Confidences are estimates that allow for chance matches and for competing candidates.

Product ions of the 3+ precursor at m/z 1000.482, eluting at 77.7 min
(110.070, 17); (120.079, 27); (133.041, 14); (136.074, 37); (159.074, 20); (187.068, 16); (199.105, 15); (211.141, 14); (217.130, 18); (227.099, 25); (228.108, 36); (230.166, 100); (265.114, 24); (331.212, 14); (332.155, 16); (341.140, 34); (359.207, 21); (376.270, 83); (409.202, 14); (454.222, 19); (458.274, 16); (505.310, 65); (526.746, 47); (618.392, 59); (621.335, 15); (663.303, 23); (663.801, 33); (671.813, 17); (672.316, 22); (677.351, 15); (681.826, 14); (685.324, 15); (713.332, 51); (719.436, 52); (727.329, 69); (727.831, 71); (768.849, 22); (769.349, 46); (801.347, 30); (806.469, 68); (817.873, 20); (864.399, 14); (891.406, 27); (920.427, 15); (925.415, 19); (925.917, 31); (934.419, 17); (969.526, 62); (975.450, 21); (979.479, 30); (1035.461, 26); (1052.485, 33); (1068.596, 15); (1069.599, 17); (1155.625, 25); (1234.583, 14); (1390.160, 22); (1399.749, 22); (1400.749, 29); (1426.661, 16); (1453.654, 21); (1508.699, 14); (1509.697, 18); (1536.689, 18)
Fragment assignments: 376.270: y1, 505.310: y2, 618.392: y3, 719.436: y4, 806.469: y5, 969.526: y6, 1068.596: y7, 1155.625: y8, 1399.749: y10, 359.207: b1, 458.274: b2, 621.335: b3, 1052.485: b6, 526.746: b6 2+, 663.303: b8 2+, 1453.654: b9, 727.329: b9 2+, 920.427: b5-NH3, 1035.461: b6-NH3, 1536.689: b10-CH4SO, 331.212: a1, 332.155: internal PFS, 120.079: immonium F, 133.041: immonium C(cam), 136.074: immonium Y, 230.166: cleaved tag, 663.801: b8 2+ iso1, 727.831: b9 2+ iso1, 1069.599: y7 iso1, 1400.749: y10 iso1
Possible identities:
1. [+229.1629]-EVYRC[+57.0215]DIC[+57.0215]QM[+15.9949]PFSVYSTLEK[+229.1629] [99%]
Mods: a TMT 6/10/11-plex tag on the N-terminus, carbamidomethylation on C5, carbamidomethylation on C8, oxidation on M10 and a TMT 6/10/11-plex tag on K20; Monoisotopic mass: 2998.4644 Da; Explained intensity: 60%; Bond coverage: 15 of 19; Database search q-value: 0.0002; Species: Mus musculus; Stretches of unproven order: R4-D6, I7-C8, P11-F12

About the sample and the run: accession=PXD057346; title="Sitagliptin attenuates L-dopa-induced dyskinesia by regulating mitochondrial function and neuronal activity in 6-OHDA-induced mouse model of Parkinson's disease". Taxonomy: Mus musculus. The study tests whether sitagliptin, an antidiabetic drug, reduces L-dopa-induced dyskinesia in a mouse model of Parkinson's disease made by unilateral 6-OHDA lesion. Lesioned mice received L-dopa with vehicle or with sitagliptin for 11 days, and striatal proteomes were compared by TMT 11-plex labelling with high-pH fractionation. Recorded for this sample: run type: fraction series; material: striatum; mixed conditions: vehicle + L-dopa and sitagliptin + L-dopa; fraction: fraction 03. Proteolytic enzyme: trypsin. Fragmentation by HCD; spectra measured on Orbitrap Exploris 240.